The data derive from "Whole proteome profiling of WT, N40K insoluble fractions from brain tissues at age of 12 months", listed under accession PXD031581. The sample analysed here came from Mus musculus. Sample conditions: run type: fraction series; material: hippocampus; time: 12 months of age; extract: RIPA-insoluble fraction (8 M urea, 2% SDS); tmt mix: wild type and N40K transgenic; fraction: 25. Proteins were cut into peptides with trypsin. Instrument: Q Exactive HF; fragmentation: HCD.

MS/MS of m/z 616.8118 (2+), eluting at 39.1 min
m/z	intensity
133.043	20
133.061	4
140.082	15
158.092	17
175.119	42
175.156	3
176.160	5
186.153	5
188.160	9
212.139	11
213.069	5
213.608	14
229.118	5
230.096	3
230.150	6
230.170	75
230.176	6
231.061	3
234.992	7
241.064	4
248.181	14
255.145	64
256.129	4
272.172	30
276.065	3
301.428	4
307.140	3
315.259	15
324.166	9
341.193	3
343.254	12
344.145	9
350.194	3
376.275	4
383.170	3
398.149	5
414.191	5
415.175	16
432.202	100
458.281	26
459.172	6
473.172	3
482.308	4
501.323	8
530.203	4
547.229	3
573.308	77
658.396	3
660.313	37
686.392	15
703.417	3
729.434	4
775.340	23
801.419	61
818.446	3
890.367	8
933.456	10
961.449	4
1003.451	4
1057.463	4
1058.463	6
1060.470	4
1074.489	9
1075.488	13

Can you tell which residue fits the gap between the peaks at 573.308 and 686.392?
The gap comes to 113.084. The residue that fits is leucine or isoleucine (L/I), residue mass 113.084.

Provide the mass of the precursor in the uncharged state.
Computed: 1231.609 Da. Method: (m/z − 1.00728) × 2.

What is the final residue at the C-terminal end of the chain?
Arginine, R.

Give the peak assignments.
133.04 is imm. C(cam); 158.09 is y1-NH3; 175.12 is y1; 229.12 is int. DL; 230.17 is whole tag; 231.06 is int. DD; 255.15 is y2-NH3; 272.17 is y2; 276.07 is int. DC[Carbamidomethyl]; 315.26 is a1; 343.25 is b1; 344.15 is int. DDL; 414.19 is y3-H2O; 415.18 is y3-NH3; 432.20 is y3; 458.28 is b2; 459.17 is int. DDLD; 530.20 is y4-NH3; 547.23 is y4; 573.31 is b3; 658.40 is a4; 660.31 is y5; 686.39 is b4; 775.34 is y6; 801.42 is b5; 890.37 is y7; 933.46 is a6; 961.45 is b6

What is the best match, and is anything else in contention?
{"[TMT6plex]-LDDLDC[Carbamidomethyl]PR": "99%"}

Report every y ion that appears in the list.
y1, y2, y3, y4, y5, y6 and y7.

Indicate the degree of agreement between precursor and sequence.
Calculation gives m/z 616.8108, hence an error of +1.7 ppm.

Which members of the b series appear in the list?
b1, b2, b3, b4, b5 and b6.

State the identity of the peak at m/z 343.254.
m/z 343.254 is assigned as b1, that is, the first residue (L), charge 1+.